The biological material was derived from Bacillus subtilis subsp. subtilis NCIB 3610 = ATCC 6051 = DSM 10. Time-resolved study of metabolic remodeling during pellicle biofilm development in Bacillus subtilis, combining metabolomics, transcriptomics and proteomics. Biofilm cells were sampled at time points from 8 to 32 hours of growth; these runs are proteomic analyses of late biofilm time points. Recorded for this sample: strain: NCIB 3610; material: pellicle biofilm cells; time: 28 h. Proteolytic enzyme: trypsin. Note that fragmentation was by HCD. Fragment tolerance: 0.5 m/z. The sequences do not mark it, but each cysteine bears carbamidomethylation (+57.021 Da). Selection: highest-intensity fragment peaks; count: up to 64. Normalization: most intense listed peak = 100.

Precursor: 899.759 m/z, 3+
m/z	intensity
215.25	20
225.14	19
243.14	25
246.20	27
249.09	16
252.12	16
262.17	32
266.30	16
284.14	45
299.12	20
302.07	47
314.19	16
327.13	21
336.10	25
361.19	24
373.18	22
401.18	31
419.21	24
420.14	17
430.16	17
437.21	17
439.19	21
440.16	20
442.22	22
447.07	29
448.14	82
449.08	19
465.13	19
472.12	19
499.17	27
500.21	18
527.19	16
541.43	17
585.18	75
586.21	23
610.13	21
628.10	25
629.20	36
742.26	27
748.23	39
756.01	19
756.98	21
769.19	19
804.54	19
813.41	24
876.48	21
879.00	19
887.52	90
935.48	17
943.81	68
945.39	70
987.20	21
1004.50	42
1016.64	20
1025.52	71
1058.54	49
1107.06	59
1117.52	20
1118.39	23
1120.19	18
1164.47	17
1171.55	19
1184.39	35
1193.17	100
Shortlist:
* AIEGDYYIFNHQEIQQYHSVDK [secure, 99%]
Modifications: none
Calculated monoisotopic mass: 2696.2507 Da
Matched intensity: 29%
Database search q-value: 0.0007
Organism: Bacillus subtilis
Marked peaks: 262.17 [y2]; 361.19 [y3]; 448.14 [y4]; 585.18 [y5]; 748.23 [y6]; 876.48 [y7]; 1004.50 [y8]; 1117.52 [y9]; 813.41 [y13 2+]; 943.81 [y15 2+]; 629.20 [y15 3+]; 1164.47 [y18 2+]; 314.19 [b3]; 430.16 [y4-H2O]; 449.08 [y4 isotope]; 586.21 [y5 isotope]